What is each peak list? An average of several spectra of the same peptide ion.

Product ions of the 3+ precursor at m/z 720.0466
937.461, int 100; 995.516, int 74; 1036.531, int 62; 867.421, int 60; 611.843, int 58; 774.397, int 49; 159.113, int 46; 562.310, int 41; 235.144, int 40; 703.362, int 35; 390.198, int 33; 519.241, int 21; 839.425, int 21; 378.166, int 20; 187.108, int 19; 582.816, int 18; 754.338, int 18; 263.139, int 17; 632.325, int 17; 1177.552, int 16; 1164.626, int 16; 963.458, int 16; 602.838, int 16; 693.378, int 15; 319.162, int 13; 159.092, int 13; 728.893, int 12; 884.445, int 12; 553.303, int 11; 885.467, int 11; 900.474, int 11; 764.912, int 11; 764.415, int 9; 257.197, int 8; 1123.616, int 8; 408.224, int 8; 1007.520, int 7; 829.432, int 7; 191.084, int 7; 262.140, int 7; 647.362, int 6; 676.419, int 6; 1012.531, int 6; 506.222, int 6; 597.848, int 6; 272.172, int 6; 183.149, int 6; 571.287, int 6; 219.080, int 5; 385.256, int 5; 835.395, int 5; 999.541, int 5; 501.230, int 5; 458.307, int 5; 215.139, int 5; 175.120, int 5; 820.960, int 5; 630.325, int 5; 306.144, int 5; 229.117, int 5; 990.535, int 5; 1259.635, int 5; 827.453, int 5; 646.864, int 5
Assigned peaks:
| m/z | ion |
|---|---|
| 175.12 | y1 |
| 272.17 | y2 |
| 385.26 | y3 |
| 676.42 | y5 |
| 990.54 | y8 |
| 1259.64 | y11 |
| 630.33 | y11(2+) |
| 229.12 | b2 |
| 1036.53 | b10-NH3 |
Top candidate: DINSRSLIGPDGEQYKLPR (probable)
Explained intensity: 9%
Bond coverage: 7 of 18
Organism: Escherichia coli
Order taken from the database: D1-I2, N3-I8, G9-D11, G12-Q14, Y15-K16

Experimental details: The analysed material came from Escherichia coli. Fragmentation mode: HCD.